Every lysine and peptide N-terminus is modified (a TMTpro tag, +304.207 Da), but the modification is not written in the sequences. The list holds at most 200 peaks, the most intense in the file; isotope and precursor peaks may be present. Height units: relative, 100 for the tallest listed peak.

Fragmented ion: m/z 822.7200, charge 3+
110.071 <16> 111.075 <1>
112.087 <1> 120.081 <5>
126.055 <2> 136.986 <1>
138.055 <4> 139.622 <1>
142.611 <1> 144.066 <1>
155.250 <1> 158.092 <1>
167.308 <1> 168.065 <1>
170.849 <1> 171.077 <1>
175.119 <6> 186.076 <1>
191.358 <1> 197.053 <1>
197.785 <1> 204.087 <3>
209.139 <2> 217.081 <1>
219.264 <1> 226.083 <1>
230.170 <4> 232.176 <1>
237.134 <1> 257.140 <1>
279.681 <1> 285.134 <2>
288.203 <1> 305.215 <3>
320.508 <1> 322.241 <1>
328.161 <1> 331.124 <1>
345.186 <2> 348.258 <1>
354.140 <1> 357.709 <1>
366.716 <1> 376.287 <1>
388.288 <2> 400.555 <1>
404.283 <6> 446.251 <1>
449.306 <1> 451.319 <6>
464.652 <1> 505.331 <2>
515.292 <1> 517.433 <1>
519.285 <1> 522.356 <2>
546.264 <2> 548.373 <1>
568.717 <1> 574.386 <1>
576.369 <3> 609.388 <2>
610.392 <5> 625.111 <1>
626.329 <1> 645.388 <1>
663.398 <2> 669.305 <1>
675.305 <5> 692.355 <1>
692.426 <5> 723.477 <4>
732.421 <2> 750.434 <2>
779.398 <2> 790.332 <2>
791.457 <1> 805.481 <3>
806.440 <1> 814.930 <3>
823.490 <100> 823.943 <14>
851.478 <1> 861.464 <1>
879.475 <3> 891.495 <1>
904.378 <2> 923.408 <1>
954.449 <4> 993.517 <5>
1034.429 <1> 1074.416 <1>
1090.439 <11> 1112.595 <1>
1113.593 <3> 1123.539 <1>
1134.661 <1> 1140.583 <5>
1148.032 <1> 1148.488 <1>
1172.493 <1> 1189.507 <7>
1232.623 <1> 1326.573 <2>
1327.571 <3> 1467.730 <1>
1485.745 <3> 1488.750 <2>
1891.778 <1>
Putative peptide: VTASSENFHVGENDENQER (confidence 99%)
Modified residues: only the fixed ones
Chemical formula: C95[13C]7H157N29[15N]2O40
Calculated mass: 2465.1380 Da
Precursor error: +0.1 ppm
Explained intensity: 32%
Backbone bonds with an ion: 15 of 18
Protein: Sodium- and chloride-dependent neutral and basic amino acid transporter B(0+) (Slc6a14, Q9JMA9)
Location: 18-36
Neutral mass: 2465.138 Da
Peak labels: 175.119 y1, 546.264 y4, 675.305 y5, 790.332 y6, 904.378 y7, 1090.439 y9, 1189.507 y10, 1326.573 y11, 404.283 b1, 505.331 b2, 576.369 b3, 663.398 b4, 750.434 b5, 879.475 b6, 993.517 b7, 1140.583 b8, 158.092 y1-NH3, 645.388 b4-H2O, 732.421 b5-H2O, 861.464 b6-H2O, 376.287 a1, 548.373 a3, 851.478 a6, 1112.595 a8, 209.139 internal-HV-CO, 217.081 internal-SE, 237.134 internal-HV, 257.140 internal-FH-CO, 285.134 internal-FH, 331.124 internal-SEN, 110.071 imm H, 112.087 imm R-NH3, 120.081 imm F, 305.215 whole tag, 111.075 imm H 13C

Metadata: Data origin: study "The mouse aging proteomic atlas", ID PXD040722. The sample material stems from Mus musculus. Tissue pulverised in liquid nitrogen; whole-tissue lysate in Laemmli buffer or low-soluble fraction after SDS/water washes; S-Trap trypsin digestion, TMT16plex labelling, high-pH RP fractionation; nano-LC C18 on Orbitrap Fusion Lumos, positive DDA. Recorded for this sample: strain: C57BL/6J; genotype: wild type; mixed in run: ages 6, 15, 24 and 30 months. Proteins were subjected to digestion with trypsin. Spectra from Orbitrap Fusion Lumos.